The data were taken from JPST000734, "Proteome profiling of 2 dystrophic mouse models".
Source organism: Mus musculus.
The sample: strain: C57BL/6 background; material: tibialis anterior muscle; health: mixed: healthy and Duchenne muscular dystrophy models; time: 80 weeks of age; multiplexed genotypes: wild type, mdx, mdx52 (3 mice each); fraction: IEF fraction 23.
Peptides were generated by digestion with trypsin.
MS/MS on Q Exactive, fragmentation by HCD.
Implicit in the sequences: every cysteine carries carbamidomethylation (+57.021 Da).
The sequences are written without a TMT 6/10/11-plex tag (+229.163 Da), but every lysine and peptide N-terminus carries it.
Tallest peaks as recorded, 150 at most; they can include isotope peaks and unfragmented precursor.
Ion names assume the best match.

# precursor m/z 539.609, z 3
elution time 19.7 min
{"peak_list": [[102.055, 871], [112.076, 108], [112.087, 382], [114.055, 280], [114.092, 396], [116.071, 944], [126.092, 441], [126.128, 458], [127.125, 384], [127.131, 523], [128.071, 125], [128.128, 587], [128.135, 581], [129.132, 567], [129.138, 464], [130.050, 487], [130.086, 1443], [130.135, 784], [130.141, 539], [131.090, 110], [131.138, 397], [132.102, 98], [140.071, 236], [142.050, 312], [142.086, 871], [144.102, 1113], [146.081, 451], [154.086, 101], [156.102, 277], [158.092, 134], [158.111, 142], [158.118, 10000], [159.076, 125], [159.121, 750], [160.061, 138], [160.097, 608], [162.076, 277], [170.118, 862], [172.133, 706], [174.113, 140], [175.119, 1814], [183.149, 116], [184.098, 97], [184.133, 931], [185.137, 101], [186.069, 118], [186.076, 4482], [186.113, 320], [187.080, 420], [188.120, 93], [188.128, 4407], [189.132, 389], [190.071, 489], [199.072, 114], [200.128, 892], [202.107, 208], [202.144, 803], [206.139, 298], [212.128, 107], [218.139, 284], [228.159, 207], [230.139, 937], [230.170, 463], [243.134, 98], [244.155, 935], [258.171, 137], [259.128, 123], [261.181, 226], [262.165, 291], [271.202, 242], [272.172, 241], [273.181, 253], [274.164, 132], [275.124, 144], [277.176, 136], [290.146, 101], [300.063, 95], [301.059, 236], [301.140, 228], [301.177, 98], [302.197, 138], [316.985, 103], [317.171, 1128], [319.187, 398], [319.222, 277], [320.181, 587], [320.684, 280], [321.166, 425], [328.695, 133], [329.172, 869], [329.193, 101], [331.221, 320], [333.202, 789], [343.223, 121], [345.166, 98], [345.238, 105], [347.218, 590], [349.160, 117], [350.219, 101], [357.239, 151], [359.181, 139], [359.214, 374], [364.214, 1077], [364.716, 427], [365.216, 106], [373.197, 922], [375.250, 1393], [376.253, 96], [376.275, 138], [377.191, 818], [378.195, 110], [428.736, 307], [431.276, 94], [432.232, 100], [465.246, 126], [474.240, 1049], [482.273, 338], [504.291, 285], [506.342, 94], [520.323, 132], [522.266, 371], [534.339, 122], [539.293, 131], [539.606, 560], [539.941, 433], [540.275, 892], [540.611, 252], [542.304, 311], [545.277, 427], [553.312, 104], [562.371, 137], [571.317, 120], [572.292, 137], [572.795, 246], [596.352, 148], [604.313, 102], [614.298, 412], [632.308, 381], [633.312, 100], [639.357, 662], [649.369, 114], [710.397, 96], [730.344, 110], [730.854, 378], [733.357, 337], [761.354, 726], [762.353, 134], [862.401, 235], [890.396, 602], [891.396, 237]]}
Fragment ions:
m/z 175.12: y1 +R
m/z 290.15: y2 +D
m/z 328.70: y5^2 +PLR
m/z 364.21: y6^2 +A
m/z 428.74: y7^2 +E
m/z 572.29: y10^2 +ASE
m/z 359.21: b1 +E
m/z 474.24: b2 +D
m/z 545.28: b3 +A
m/z 632.31: b4 +S
m/z 761.35: b5 +E
m/z 890.40: b6 +E
m/z 158.09: y1-NH3
m/z 542.30: y4-NH3
m/z 639.36: y5-NH3
m/z 320.18: y5-NH3^2
m/z 710.40: y6-NH3
m/z 614.30: b4-H2O
m/z 331.22: a1
m/z 604.31: a4
m/z 733.36: a5
m/z 862.40: a6
m/z 539.61: precursor^3
m/z 102.06: Imm-E
m/z 112.09: Imm-R-NH3
m/z 230.17: whole tag
m/z 126.13: reporter
m/z 127.13: reporter
m/z 127.13: reporter
m/z 128.13: reporter
m/z 128.14: reporter
m/z 129.13: reporter
m/z 129.14: reporter
m/z 130.14: reporter
m/z 130.14: reporter
m/z 131.14: reporter
m/z 320.68: y5-NH3^2 isotope
m/z 364.72: y6^2 isotope
m/z 365.22: y6^2 2nd isotope
m/z 539.94: precursor^3 isotope
m/z 633.31: b4 isotope
m/z 762.35: b5 isotope
m/z 891.40: b6 isotope
Candidate peptides:
* EDASEEAPLRDR	firm
Formula: C63[13C]4H110N19[15N]O26
Calculated mass: 1615.8005 Da
Explained intensity: 26%
Bond coverage: 9 of 11
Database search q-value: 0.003
Source protein: Sarcalumenin (Srl, Q7TQ48)
Protein positions: 23-34
Measured neutral mass: 1615.805 Da